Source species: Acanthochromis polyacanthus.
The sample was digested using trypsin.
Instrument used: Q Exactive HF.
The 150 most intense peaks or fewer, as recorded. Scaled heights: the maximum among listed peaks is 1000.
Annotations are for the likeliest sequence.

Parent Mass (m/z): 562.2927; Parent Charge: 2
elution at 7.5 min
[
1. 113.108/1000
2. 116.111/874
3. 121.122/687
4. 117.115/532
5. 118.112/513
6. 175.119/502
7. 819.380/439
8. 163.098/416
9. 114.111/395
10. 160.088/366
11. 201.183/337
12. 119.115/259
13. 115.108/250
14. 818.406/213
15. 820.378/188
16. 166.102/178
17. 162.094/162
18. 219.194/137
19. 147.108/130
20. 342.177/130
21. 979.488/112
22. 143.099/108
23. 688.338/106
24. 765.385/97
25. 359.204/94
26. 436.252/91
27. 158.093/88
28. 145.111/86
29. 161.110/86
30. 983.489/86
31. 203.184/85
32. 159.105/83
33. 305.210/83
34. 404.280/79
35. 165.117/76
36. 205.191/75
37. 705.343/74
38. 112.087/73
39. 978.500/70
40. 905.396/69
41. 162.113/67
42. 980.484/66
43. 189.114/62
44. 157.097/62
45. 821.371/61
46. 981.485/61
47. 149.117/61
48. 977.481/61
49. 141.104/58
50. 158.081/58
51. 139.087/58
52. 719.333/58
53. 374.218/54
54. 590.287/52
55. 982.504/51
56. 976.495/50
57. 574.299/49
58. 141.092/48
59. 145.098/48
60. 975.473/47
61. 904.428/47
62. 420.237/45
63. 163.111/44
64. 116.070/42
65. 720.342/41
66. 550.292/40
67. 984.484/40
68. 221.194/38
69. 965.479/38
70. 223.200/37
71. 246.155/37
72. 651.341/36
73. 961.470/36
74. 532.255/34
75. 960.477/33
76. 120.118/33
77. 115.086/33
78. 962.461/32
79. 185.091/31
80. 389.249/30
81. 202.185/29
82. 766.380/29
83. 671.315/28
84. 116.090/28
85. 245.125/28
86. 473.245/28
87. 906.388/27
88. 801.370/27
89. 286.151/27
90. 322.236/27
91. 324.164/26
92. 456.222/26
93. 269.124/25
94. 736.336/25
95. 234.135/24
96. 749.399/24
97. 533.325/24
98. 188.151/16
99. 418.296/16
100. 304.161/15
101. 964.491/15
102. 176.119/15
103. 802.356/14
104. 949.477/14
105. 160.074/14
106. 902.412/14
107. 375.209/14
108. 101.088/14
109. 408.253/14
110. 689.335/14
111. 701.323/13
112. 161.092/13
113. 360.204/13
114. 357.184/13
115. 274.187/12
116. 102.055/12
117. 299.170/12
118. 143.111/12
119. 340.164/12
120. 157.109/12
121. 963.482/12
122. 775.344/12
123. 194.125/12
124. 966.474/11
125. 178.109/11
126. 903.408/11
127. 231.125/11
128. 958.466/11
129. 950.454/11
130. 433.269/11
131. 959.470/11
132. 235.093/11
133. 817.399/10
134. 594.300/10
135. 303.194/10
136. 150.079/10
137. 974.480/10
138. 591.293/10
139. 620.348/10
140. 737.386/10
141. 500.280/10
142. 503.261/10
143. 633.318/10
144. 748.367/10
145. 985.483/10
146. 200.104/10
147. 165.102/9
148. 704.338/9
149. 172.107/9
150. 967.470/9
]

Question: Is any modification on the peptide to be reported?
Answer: Yes. On the peptide: an iTRAQ 8-plex tag on the N-terminus.

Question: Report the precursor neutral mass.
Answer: 1122.571 Da, found by subtracting 1.00728 from the m/z and multiplying the difference by 2.

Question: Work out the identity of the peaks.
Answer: 175.119 -> y1 +R, 359.204 -> y3 +PS, 473.245 -> y4 +N, 574.299 -> y5 +T, 688.338 -> y6 +N, 436.252 -> b1 +(itraq8)-M, 550.292 -> b2 +N, 651.341 -> b3 +T, 765.385 -> b4 +N, 949.477 -> b6 +PS, 157.109 -> y1-18, 158.093 -> y1-17, 245.125 -> y2-17, 342.177 -> y3-17, 456.222 -> y4-17, 671.315 -> y6-17, 748.367 -> b4-17, 408.253 -> a1, 737.386 -> a4, 112.087 -> imm(R-17), 305.210 -> whole tag, 113.108 -> reporter, 114.111 -> reporter, 115.108 -> reporter, 116.111 -> reporter, 117.115 -> reporter, 118.112 -> reporter, 119.115 -> reporter, 120.118 -> reporter, 121.122 -> reporter, 360.204 -> y3 13C, 689.335 -> y6 13C

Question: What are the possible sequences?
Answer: (itraq8)-MNTNPSR
Posterior probability: 0.99
Also possible: none close

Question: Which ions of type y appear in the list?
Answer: y1, y3, y4, y5 and y6.

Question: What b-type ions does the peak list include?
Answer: b1, b2, b3, b4 and b6.

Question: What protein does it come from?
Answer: Large ribosomal subunit protein uL13 (A0A3Q1F1P0), residues 64 to 70 (other genes whose proteins hold it: 1).

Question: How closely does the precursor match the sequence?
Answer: m/z (calc) = 562.2952; error = -4.4 ppm.